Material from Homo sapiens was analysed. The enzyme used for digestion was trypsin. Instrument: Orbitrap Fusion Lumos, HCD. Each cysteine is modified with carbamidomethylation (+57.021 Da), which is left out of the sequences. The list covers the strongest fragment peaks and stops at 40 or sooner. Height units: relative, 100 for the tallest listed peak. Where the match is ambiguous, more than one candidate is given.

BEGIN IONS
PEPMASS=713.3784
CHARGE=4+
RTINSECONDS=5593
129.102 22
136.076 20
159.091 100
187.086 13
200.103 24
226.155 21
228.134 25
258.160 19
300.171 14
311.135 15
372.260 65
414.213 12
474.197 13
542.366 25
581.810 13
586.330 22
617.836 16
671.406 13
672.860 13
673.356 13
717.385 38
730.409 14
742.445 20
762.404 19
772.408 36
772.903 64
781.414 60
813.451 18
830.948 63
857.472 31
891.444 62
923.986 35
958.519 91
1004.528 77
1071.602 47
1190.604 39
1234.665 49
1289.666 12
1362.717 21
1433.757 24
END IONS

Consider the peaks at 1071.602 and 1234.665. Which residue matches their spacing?
Spacing 163.063 -> tyrosine (Y), residue mass 163.063.

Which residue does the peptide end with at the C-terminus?
The residue is lysine (K).

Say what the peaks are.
{"y3 +PKK": 372.260, "y5 +GL": 542.366, "y6 +E": 671.406, "y7 +A": 742.445, "y8 +D": 857.472, "y9 +T": 958.519, "y10 +I": 1071.602, "y11 +Y": 1234.665, "y11++": 617.836, "y12 +Q": 1362.717, "y13 +A": 1433.757, "y13++": 717.385, "y14++ +Q": 781.414, "y15++ +V": 830.948, "y16++ +W": 923.986, "b6": 762.404, "b7 +E": 891.444, "b8 +L": 1004.528, "b9 +W": 1190.604, "b10 +V": 1289.666, "y1-H2O": 129.102, "y12-H2O++": 672.860, "y12-NH3++": 673.356, "y14-H2O++": 772.408, "y14-NH3++": 772.903, "internal QA": 200.103, "internal PK": 226.155, "internal VQ": 228.134, "internal LW": 300.171, "internal WVQ": 414.213, "imm Y": 136.076, "imm W": 159.091}

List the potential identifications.
1) IKDYLEELWVQAQYITDAEGLPKK | 0.99

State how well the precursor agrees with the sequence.
Calculation gives m/z 713.3786, hence an error of -0.2 ppm.

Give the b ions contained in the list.
b6, b7, b8, b9 and b10.